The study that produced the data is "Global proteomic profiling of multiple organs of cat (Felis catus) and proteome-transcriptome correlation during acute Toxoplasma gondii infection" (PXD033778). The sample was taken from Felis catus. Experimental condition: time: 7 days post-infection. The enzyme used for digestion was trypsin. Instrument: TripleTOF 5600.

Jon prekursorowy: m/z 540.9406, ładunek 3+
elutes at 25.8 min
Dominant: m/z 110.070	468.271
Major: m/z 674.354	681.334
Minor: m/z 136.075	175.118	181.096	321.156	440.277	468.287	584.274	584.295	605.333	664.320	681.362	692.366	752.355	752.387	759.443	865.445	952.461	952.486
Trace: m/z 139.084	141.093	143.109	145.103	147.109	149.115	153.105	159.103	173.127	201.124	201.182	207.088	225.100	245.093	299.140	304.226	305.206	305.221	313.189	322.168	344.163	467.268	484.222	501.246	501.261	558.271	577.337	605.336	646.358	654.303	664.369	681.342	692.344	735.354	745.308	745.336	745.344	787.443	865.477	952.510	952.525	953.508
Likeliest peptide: [+304.2054]-YHSLAPM[+15.9949]YYR (prob. 99%)
PTMs: an iTRAQ 8-plex tag on the N-terminus and oxidation on M7
Formula: C68[13C]7H109N18[15N]O19S
Monoisotopic mass: 1619.8073 Da
Mass error: -4.5 ppm
Share of listed intensity explained: 57%
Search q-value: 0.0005
Order not shown by the fragments: L4-A5, P6-M7
Peak identities: b1+ at 468.271 | Imm-H at 110.070 | y5-CH4SO+ at 681.334 | b3-H2O+ at 674.354 | b3+ at 692.366 | a1+ at 440.277 | Imm-Y at 136.075 | y1+ at 175.118 | y8-CH4SO+ at 952.486 | y2-NH3+ at 321.156 | y3+ at 501.246 | a3+ at 664.369 | y5+ at 745.336 | HS internal at 225.100 | b2+ at 605.336 | SL-CO internal at 173.127 | y3-NH3+ at 484.222 | b4-H2O+ at 787.443 | a2+ at 577.337 | PM[+15.9949] internal at 245.093 | SL internal at 201.124 | HS-H2O internal at 207.088